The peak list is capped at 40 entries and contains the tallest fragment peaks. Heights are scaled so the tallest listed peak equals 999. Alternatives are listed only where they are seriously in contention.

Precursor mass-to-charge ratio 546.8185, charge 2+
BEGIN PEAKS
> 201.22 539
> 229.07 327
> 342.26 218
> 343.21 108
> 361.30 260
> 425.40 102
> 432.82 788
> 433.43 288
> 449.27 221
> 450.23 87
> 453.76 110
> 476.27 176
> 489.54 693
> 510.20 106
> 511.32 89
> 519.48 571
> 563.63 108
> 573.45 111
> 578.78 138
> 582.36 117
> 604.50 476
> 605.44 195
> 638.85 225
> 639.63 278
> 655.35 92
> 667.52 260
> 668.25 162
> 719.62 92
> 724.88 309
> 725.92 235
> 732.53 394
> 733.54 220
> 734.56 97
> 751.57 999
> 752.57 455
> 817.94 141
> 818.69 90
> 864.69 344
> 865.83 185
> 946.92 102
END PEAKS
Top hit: DLLFKDLTK [high, 99%]
Modified residues: none
Formula: C51H85N11O15
Calculated mass: 1091.6227 Da
Cleavages seen: 5 of 8
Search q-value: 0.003
Residues whose order the peaks leave open: D1-L2, L7-K9
Assigned peaks: {"201.22": "a2", "229.07": "b2", "342.26": "b3", "361.30": "y3", "432.82": "y7 2+", "476.27": "y4", "489.54": "y8 2+ or b4", "604.50": "y5", "605.44": "y5 M+1", "732.53": "b6", "733.54": "b6 M+1", "751.57": "y6", "752.57": "y6 M+1", "864.69": "y7", "865.83": "y7 M+1"}

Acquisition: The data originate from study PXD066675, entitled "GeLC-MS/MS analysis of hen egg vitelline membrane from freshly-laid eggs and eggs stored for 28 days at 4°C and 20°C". Source species: Gallus gallus. Conditions of this sample: strain: Lohmann Tradition laying hens; material: egg vitelline membrane; time: 28 days storage; treatment: storage at 20 °C. Proteins were cut into peptides with trypsin. Which instrument? LTQ Orbitrap Velos. Fragment m/z values are accurate only to about 0.5.